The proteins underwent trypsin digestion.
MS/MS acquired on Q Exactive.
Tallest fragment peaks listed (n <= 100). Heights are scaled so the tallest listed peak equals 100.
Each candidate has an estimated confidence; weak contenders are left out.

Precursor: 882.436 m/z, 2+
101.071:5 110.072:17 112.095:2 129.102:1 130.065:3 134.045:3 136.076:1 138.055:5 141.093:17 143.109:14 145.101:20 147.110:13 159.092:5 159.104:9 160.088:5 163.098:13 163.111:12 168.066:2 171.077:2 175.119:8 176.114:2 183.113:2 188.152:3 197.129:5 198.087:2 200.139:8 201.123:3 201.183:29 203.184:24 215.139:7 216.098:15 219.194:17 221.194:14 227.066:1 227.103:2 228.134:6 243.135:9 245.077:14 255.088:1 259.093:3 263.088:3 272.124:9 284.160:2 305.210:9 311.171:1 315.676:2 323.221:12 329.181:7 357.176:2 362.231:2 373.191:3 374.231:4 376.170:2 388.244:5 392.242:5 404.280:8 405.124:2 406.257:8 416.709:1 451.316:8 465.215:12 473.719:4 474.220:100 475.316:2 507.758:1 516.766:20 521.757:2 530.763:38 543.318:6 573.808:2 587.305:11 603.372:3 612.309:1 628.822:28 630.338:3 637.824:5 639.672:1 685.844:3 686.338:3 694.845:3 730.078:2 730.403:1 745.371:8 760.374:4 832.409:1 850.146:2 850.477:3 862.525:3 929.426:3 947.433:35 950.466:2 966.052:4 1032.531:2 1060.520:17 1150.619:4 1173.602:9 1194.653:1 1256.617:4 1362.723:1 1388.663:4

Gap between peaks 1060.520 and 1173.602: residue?
The residue matching the gap of 113.082 is leucine or isoleucine (L/I), residue mass 113.084.

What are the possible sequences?
1) [iTRAQ8plex]-THSDSDILTNIED: almost certain

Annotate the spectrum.
134.045 = y1 | 263.088 = y2 | 376.170 = y3 | 406.257 = b1 | 543.318 = b2 | 745.371 = b4 | 832.409 = b5 | 947.433 = b6 | 474.220 = b6++ | 1060.520 = b7 | 530.763 = b7++ | 1173.602 = b8 | 587.305 = b8++ | 637.824 = b9++ | 694.845 = b10++ | 245.077 = y2-H2O | 686.338 = y6-H2O | 929.426 = b6-H2O | 465.215 = b6-H2O++ | 521.757 = b7-H2O++ | 628.822 = b9-H2O++ | 685.844 = b10-H2O++ | 197.129 = int. LT-H2O | 198.087 = int. TN-H2O | 200.139 = int. NI-CO | 215.139 = int. LT | 216.098 = int. TN | 228.134 = int. NI | 243.135 = int. IE | 311.171 = int. LTN-H2O | 329.181 = int. LTN | 357.176 = int. NIE | 405.124 = int. SDSD | 110.072 = immonium H | 305.210 = intact tag

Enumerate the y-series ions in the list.
y1, y2 and y3.